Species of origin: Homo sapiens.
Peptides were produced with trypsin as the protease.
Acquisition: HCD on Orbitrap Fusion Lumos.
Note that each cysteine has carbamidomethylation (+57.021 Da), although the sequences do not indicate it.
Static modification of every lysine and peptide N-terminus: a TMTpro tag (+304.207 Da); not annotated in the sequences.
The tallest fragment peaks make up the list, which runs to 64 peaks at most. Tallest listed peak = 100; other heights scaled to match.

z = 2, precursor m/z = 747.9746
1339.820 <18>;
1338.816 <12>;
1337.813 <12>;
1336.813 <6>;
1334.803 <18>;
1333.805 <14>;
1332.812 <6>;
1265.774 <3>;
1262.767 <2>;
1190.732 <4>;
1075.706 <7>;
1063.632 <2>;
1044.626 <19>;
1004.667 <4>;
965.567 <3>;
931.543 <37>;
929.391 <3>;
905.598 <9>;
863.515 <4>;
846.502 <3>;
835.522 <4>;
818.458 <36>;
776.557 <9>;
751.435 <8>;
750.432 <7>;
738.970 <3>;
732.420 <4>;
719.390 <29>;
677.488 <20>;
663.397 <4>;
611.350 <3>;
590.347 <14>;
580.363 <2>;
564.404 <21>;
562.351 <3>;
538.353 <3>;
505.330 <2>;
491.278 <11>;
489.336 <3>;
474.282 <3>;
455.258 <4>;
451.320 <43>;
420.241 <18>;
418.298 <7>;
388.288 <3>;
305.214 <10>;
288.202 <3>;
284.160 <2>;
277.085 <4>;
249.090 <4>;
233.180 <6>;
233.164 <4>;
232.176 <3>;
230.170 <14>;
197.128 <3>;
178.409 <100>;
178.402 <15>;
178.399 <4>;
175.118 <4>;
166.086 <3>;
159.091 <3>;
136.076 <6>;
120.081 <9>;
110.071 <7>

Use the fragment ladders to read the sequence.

Taking the precursor at m/z 747.9746 with its charge of 2+, we get a neutral mass of 1493.935 Da.

y fragments, read from the C-terminus, starting with one water and one proton (19.018):
y1 451.320: +432.302 = K(+304.21)
y2 564.404: +113.084 = L/I
y3 677.488: +113.084 = L/I
y4 776.557: +99.069 = V
y5 905.598: +129.041 = E
y6 1004.667: +99.069 = V
y7 1075.706: +71.039 = A
Intact peptide (MH+) less the final y ion: 419.24 = D with the terminal +304.21

For the b series, read from the N-terminus and start from a proton (1.007):
b1 420.241: +419.234 = D with the terminal +304.21
b2 491.278: +71.037 = A
b3 590.347: +99.069 = V
b4 719.390: +129.043 = E
b5 818.458: +99.068 = V
b6 931.543: +113.085 = L/I
b7 1044.626: +113.083 = L/I
Remainder from the last b ion to MH+ minus water: 432.31 = K(+304.21)

Sequence matched: DAVEVLIK (theoretical mass 1493.931 Da). Note that the steps do not separate L from I.

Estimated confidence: almost certain, 99%
Identified fragments: {"451.32": "y1", "931.54": "b6", "818.46": "b5", "719.39": "b4", "564.40": "y2", "677.49": "y3", "1044.63": "b7", "420.24": "b1", "590.35": "b3", "491.28": "b2", "305.21": "intact tag", "905.60": "y5", "776.56": "y4", "1075.71": "y7", "1004.67": "y6", "738.97": "parent-H2O²⁺", "562.35": "a3", "538.35": "y7²⁺"}